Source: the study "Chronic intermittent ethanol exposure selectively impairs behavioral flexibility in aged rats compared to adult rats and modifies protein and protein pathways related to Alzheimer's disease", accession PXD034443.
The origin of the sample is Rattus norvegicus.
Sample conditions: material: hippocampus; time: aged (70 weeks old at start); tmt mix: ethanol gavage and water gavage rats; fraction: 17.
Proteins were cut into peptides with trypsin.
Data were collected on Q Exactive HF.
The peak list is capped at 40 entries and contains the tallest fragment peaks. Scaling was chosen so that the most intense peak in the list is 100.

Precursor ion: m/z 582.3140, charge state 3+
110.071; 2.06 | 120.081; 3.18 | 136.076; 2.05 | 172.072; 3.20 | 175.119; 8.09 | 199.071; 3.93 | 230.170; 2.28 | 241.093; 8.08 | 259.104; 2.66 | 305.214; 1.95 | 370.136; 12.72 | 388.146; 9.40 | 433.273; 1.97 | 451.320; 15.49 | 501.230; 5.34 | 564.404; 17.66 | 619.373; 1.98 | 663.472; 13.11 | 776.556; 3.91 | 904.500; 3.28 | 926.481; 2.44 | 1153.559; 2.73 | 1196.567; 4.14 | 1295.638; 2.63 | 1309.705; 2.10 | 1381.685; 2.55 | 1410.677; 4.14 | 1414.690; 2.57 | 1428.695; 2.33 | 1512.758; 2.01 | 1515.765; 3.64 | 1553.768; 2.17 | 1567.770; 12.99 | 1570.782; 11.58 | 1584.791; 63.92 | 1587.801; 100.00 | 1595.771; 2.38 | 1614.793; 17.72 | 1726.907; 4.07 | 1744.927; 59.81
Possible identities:
1. (+304.21)-GAVSAEQVIAGFNR, carrying a sodium ion in place of a proton (+21.982 Da) at an undetermined site	40%
Observed mass: 1743.920 Da
Fragment matches:
120.081,imm(F)
175.119,y1
305.214,tag ion
433.273,b2
619.373,b4
904.500,y8
1196.567,y11-NH3
1295.638,y12-NH3
1309.705,b11
1744.927,precursor